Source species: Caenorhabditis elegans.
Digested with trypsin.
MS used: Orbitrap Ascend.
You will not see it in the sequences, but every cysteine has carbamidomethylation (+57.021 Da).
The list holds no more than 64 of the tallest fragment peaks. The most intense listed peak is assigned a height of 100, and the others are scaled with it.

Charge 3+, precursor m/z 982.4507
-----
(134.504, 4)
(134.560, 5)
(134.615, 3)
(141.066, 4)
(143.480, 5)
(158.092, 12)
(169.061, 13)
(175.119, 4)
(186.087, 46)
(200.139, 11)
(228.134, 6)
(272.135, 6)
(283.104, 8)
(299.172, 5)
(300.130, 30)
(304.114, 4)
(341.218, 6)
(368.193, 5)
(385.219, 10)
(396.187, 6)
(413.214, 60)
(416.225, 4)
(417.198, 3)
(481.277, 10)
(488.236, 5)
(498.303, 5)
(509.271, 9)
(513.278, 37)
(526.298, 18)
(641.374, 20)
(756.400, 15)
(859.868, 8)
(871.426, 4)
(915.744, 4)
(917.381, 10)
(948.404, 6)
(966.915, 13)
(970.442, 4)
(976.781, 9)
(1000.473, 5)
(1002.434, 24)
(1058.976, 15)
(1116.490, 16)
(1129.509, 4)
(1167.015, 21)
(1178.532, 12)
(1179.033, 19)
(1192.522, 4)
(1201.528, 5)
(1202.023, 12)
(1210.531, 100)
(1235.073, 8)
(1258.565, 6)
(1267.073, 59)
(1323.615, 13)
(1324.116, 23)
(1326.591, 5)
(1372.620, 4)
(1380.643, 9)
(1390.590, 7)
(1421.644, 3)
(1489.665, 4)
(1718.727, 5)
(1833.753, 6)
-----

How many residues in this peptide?
It contains 27 residues.

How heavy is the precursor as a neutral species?
Multiplying (m/z − 1.00728) by 3 gives a neutral mass of 2944.330 Da.

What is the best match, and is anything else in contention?
NANLISTDIAVDNDVNM(ox)EEDDKPGPSR
Estimated confidence: almost certain, 99%

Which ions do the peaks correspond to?
158.092 a2; 169.061 b2-NH3; 175.119 y1; 186.087 b2; 200.139 NL-CO internal; 228.134 NL internal; 272.135 a3; 283.104 b3-NH3; 299.172 ANL internal; 300.130 b3; 304.114 STD internal; 341.218 NLI internal; 385.219 a4; 396.187 b4-NH3; 413.214 b4; 416.225 y4; 417.198 ISTD internal; 498.303 a5; 509.271 b5-NH3; 513.278 y5; 526.298 b5; 641.374 y6; 756.400 y7; 859.868 y15++; 871.426 y8; 917.381 y16++; 966.915 y17++; 970.442 y18-CH4SO++; 976.781 parent-NH3+++; 1000.473 y9; 1002.434 y18++; 1058.976 y19++; 1116.490 y20++; 1129.509 y10; 1167.015 y21++; 1178.532 y22-CH4SO++; 1179.033 y22-CH4SO++ isotope; 1201.528 y22-H2O++; 1202.023 y22-NH3++; 1210.531 y22++; 1235.073 y23-CH4SO++; 1258.565 y23-NH3++; 1267.073 y23++; 1323.615 y24++; 1324.116 y24++ isotope; 1326.591 y12-CH4SO; 1380.643 y25++; 1390.590 y12; 1489.665 y13; 1718.727 y15; 1833.753 y16

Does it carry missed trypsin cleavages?
Count: 0.

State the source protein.
Condensin complex subunit capg-1 (capg-1, G5EFJ4), residues 1055 to 1081.

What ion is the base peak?
The identity of the m/z 1210.531 peak is y22++: the last 22 residues (STDIAVDNDVNMEEDDKPGPSR), charge 2+.